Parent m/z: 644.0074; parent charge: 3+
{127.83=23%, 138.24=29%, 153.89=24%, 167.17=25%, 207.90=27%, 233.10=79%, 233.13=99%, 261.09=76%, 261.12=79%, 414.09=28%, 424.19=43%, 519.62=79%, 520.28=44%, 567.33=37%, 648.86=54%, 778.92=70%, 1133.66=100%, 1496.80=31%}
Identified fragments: 233.10 a2, 233.13 int. PY-CO, 261.09 b2, 261.12 int. PY, 424.19 int. PYY, 519.62 y13^3, 567.33 y10^2, 648.86 y11^2, 778.92 y13^2, 1133.66 y10
Potential peptides:
  EMIPYYPLGVYKDITK	90%
Mods: none; Calculated mass: 1928.9958 Da; Precursor mass error: +2.4 ppm; Matched intensity: 76%; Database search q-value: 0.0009; Protein: 2-oxoglutarate oxidoreductase (CPZ25_019425, A0A4V1GMI4); Order not fixed by the main ion series: E1-M2, P4-Y5, P7-K16

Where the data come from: The analysed material came from Eubacterium maltosivorans. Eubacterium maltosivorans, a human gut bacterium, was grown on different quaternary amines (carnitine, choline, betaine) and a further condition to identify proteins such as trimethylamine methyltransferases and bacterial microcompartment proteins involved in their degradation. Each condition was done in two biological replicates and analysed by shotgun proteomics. Sample conditions: material: cells; medium: basal medium with 2.5 g/L peptone and 2.5 g/L yeast extract; treatment: carnitine; dose: 20 mM; time: late exponential phase. Protein cleavage by trypsin. Acquired on Orbitrap Exploris 480 with HCD.